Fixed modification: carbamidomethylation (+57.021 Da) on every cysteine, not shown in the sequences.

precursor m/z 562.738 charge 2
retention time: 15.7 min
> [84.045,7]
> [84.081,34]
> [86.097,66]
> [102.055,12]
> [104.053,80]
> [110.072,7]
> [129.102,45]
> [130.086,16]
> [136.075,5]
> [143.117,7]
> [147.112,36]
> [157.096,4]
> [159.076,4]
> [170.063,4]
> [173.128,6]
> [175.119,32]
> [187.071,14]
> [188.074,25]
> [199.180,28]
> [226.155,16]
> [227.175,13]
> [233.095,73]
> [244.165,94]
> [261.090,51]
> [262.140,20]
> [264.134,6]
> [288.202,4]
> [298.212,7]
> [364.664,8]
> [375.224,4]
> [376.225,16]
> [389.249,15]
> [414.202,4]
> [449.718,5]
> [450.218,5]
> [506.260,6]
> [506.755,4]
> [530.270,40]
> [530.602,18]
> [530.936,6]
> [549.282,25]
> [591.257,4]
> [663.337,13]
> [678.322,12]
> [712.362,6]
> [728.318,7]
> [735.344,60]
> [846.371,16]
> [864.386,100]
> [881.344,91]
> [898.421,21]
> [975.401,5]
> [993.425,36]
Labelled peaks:
| m/z | ion |
|---|---|
| 175.119 | y1 |
| 288.202 | y2 |
| 389.249 | y3 |
| 549.282 | y4 |
| 678.322 | y5 |
| 735.344 | y6 |
| 864.386 | y7 |
| 993.425 | y8 |
| 261.090 | b2 |
| 846.371 | y7-H2O |
| 233.095 | a2 |
| 159.076 | internal-EG-CO |
| 187.071 | internal-EG |
| 84.045 | Imm-E-H2O |
| 86.097 | Imm-L/I |
| 102.055 | Imm-E |
| 104.053 | Imm-M |
Assignment: MEEGECTLR [99%]
Mods: only the fixed ones
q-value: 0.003
Measured neutral mass: 1123.461 Da
Order not fixed by the main ion series: none

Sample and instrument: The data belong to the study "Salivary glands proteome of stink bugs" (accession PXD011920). Recorded for this sample: material: salivary glands (mature females); extract: soluble protein, trypsin digest. Digestion enzyme: trypsin. Instrument = Q Exactive Plus.